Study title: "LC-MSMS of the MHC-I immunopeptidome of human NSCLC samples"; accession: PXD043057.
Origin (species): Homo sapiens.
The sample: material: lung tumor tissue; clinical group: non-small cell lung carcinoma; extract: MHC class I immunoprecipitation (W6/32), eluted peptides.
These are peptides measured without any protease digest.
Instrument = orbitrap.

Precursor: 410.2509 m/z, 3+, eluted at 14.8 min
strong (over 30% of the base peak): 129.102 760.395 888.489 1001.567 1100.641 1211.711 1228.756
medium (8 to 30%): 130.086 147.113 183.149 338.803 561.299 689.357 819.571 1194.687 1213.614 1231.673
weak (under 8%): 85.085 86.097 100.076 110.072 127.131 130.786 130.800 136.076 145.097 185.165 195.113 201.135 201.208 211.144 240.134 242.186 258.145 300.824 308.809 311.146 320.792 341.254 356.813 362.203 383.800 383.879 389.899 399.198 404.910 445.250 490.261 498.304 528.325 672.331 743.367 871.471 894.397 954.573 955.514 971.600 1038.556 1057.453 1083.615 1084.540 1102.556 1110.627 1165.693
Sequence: KVLKAQAQSQK, probability 0.99
Chemical formula: C53H97N17O16
Theoretical neutral mass: 1227.7299 Da
Intensity explained: 50%
Bonds covered: 10 of 10
Organism: Homo sapiens
Precursor neutral mass: 1227.731 Da
Order not shown by the fragments: none
Ion assignments:
y1	147.113
y3	362.203
y4	490.261
y5	561.299
y6	689.357
y7	760.395
y8	888.489
y9	1001.567
y10	1100.641
b3	341.254
b9	954.573
y1-H2O	129.102
y1-NH3	130.086
y2-NH3	258.145
y6-NH3	672.331
y7-NH3	743.367
y10-NH3	1083.615
b2-NH3	211.144
internal AQAQ	399.198
Imm-L/I	86.097